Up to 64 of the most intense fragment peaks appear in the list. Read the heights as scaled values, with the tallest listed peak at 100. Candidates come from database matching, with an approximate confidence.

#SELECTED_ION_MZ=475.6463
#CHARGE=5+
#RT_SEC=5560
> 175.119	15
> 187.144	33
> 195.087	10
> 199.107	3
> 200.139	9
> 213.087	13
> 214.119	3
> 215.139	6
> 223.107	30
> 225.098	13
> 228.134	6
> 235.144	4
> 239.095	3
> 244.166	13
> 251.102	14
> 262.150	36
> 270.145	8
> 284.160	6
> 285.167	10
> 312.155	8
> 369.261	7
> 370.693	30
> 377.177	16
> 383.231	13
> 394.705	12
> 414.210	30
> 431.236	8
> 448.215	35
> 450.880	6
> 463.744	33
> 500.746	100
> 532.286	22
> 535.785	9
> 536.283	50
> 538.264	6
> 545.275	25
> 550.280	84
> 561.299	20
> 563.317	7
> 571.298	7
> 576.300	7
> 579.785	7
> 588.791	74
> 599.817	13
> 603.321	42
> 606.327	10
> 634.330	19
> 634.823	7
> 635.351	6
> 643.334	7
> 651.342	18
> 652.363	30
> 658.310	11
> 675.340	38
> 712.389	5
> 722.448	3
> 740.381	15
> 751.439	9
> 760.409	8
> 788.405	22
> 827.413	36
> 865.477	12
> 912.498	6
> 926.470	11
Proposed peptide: HGITELHPDVVSYVSHATQQR (prob. 99%)
Modifications: none; Chemical formula: C103H160N32O33; Precursor error: +5.3 ppm; Backbone bonds with an ion: 15 of 20; Source protein: Transcription initiation factor TFIID subunit 4 (TAF4, O00268); Position in protein: 889-909; Protein's organism: Homo sapiens; Order not fixed by the main ion series: H1-G2, I3-E5, P8-D9
Assignments:
500.746 → b9^2+
550.280 → b10^2+
588.791 → y10^2+
603.321 → y5
827.413 → y7
463.744 → y8^2+
187.144 → int IT-CO
414.210 → y7^2+
370.693 → y6^2+
223.107 → int SY-CO
545.275 → y9^2+
788.405 → b7
532.286 → y4
634.330 → b12-H2O^2+
651.342 → b6
175.119 → y1
740.381 → y6
251.102 → int SY
225.098 → int SH
599.817 → b11^2+
213.087 → int PD
394.705 → b7^2+
285.167 → y2-H2O
195.087 → b2
760.409 → a7
431.236 → y3
312.155 → int PDV
579.785 → y10-H2O^2+
643.334 → b12^2+
538.264 → b5
215.139 → int IT

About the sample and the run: Source species: Homo sapiens. Conditions of this sample: strain: HEK293T; material: cells. enzyme=trypsin. The technique used to fragment the peptides was HCD.